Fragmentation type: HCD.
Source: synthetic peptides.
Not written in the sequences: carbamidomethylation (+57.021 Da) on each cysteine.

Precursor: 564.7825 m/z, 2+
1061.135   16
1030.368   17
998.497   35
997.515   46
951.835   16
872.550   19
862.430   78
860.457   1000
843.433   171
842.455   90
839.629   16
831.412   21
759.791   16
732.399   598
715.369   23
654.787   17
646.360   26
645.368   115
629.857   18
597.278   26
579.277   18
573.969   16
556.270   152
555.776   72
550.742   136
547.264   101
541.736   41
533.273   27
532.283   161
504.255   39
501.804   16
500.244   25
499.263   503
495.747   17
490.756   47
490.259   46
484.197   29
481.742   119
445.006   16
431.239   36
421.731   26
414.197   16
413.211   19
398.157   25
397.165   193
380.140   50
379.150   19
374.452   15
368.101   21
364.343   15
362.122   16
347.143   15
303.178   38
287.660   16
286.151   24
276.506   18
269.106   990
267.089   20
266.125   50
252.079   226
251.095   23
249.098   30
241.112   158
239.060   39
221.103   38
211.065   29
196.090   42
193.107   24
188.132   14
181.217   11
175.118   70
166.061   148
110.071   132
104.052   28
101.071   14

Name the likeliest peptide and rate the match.
MHQSLTQQR (almost certain, 99%)

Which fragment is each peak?
101.071: Q immonium, 104.052: M immonium, 110.071: H immonium, 175.118: y1, 241.112: a2, 251.095: b2-H2O, 266.125: int HQ, 269.106: b2, 286.151: y2-NH3, 303.178: y2, 379.150: b3-H2O, 380.140: b3-NH3, 397.165: b3, 421.731: y7-H2O²⁺, 431.239: y3, 484.197: b4, 490.259: y8-H2O²⁺, 499.263: y8²⁺, 532.283: y4, 555.776: p-H2O²⁺, 556.270: p-NH3²⁺, 597.278: b5, 645.368: y5, 715.369: y6-NH3, 732.399: y6, 842.455: y7-H2O, 843.433: y7-NH3, 860.457: y7, 997.515: y8

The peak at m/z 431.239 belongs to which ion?
m/z 431.239 is identified as y3, representing the last 3 residues (QQR), charge 1+.

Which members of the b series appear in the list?
b2, b3, b4 and b5.

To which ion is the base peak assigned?
m/z: 860.457 | Ion: y7 | Description: the last 7 residues (QSLTQQR), charge 1+